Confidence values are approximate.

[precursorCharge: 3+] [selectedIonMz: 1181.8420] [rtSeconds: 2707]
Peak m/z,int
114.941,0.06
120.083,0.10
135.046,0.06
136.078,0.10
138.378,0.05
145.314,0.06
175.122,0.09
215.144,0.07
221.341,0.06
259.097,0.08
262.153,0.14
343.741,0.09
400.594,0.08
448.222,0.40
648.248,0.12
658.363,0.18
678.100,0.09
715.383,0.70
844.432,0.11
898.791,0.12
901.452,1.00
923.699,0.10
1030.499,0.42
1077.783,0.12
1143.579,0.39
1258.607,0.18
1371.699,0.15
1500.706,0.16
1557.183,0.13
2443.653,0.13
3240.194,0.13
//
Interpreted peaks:
175.122  y1 +R
262.153  y2 +S
448.222  y4 +GE
658.363  y6 +PL
715.383  y7 +G
844.432  y8 +E
901.452  y9 +G
1030.499  y10 +E
1143.579  y11 +L
1258.607  y12 +D
1371.699  y13 +L
259.097  b2 +[Acetyl]-DT
120.083  imm F
136.078  imm Y
Proposed sequence: [Acetyl]-DTRSEHSYSESGASGSSFEELDLEGEGPLGESR
Match confidence: highly likely, 90%
Monoisotopic mass: 3542.5193 Da
Precursor mass error: -4.3 ppm
Intensity explained: 71%
Backbone bonds with an ion: 12 of 32
Protein match: Testis-expressed protein 264 (TEX264, Q9Y6I9)
Protein's organism: Homo sapiens
Residues the ladder does not order: D1-T2, R3-E20, P28-L29, G30-E31

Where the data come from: The sample derives from Homo sapiens. The experiment used HCD for fragmentation.